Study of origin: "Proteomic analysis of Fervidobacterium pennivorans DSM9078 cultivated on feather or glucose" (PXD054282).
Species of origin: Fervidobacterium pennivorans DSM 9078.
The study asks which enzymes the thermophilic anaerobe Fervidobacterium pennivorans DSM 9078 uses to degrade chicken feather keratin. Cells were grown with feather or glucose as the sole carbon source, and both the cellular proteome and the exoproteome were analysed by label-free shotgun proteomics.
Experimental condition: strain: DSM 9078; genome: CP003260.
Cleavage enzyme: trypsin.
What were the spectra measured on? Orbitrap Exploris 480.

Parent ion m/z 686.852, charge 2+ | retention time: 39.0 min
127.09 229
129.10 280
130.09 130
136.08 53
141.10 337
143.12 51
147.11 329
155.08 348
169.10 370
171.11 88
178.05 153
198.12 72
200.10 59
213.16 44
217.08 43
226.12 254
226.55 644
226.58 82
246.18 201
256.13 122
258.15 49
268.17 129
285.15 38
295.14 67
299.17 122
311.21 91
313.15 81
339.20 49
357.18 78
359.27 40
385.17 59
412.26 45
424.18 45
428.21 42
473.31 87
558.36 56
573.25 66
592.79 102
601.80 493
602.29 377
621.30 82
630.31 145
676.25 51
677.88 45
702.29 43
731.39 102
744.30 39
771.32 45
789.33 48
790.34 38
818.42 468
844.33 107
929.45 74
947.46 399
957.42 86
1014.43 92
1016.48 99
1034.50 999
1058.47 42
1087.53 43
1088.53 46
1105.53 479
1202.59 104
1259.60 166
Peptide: IGPASESEENIVK (confidence 99%)
PTMs: none
Monoisotopic mass: 1371.6882 Da
Matched intensity: 74%
Backbone bonds with an ion: 11 of 12
From protein: Pyruvate kinase (Ferpe_1273, H9UCW0)
Protein positions: 10-22
Species: Fervidobacterium pennivorans
Neutral mass: 1371.689 Da
Peptide ends: one end was not made by the enzyme
Ion assignments:
127.09 → internal GP-CO
129.10 → y1-H2O
130.09 → y1-NH3
141.10 → internal PA-CO
143.12 → a2
147.11 → y1
155.08 → internal GP
169.10 → internal PA
171.11 → b2
213.16 → internal IV
217.08 → internal SE
226.12 → internal GPA
246.18 → y2
256.13 → internal PAS
268.17 → b3
311.21 → a4
313.15 → internal GPAS
339.20 → b4
357.18 → internal ENI
359.27 → y3
385.17 → internal PASE
473.31 → y4
592.79 → y11-H2O 2+
601.80 → y11 2+
621.30 → y12-H2O 2+
630.31 → y12 2+
731.39 → y6
818.42 → y7
929.45 → y8-H2O
947.46 → y8
1014.43 → b10
1016.48 → y9-H2O
1034.50 → y9
1087.53 → y10-H2O
1088.53 → y10-H2O 13C
1105.53 → y10
1202.59 → y11
1259.60 → y12